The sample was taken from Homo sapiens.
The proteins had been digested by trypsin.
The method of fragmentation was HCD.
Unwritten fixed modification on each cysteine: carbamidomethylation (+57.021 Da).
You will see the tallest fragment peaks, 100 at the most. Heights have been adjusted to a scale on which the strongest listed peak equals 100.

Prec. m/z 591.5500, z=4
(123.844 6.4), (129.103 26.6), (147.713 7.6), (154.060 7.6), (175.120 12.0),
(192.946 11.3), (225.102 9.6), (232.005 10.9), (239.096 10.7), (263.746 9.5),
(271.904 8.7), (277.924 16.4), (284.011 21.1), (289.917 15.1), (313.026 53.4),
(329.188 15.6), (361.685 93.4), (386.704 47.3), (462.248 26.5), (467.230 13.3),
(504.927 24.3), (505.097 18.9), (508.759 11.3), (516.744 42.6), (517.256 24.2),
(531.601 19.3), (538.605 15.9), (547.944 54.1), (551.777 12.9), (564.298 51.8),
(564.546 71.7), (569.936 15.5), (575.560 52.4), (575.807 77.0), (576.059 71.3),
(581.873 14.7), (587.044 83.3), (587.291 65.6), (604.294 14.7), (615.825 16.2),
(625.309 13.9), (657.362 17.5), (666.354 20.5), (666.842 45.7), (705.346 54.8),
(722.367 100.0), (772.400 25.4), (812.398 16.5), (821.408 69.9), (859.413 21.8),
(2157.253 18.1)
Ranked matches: {"RKKEDDMETKKDHPYTWR": "firm, 99%"}
Backbone bonds with an ion: 10 of 17 | From protein: Protein phosphatase methylesterase 1 (PPME1, Q9Y570) | Organism: Homo sapiens | Observed mass: 2362.171 Da
Peak annotations: 175.120 y1 | 329.188 b5^2 | 361.685 y5^2 | 386.704 b6^2 | 462.248 y3 | 516.744 b8^2 | 547.944 b13^3 | 551.777 y8^2 | 587.044 precursor-18^4 | 587.291 precursor-17^4 | 615.825 y9^2 | 625.309 y4 | 657.362 b5 | 666.354 y10^2 | 705.346 y5-17 | 722.367 y5 | 772.400 b6 | 812.398 b13-18^2 | 821.408 b13^2 | 859.413 y6